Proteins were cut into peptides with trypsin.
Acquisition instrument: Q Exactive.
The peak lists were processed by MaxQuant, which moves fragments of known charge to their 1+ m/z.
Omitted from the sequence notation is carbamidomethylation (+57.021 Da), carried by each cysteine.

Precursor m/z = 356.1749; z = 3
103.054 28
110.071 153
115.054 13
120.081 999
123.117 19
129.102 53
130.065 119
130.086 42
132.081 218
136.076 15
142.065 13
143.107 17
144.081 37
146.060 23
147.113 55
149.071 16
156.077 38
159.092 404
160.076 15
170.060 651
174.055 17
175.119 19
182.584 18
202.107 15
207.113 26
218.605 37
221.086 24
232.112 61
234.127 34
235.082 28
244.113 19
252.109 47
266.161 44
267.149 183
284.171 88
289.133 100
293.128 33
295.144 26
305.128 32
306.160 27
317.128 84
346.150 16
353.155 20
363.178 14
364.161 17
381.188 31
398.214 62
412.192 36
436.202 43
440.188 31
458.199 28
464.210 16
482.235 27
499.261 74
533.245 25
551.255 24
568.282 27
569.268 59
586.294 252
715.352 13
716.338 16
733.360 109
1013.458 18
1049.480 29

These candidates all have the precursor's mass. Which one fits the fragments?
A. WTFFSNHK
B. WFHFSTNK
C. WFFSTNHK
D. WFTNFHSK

Final answer: C, WFFSTNHK. Matched b and y ions stand at 3 for A, 3 for B, 6 for C and 2 for D.

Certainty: secure
What each peak is: 147.113 y1+, 284.171 y2+, 398.214 y3+, 499.261 y4+, 586.294 y5+, 733.360 y6+, 129.102 y1-H2O+, 130.086 y1-NH3+, 266.161 y2-H2O+, 381.188 y3-NH3+, 482.235 y4-NH3+, 568.282 y5-H2O+, 569.268 y5-NH3+, 715.352 y6-H2O+, 716.338 y6-NH3+, 306.160 a2+, 252.109 int(NH), 267.149 int(FF-CO), 295.144 int(FF), 353.155 int(TNH), 440.188 int(STNH), 110.071 Imm-H, 120.081 Imm-F, 159.092 Imm-W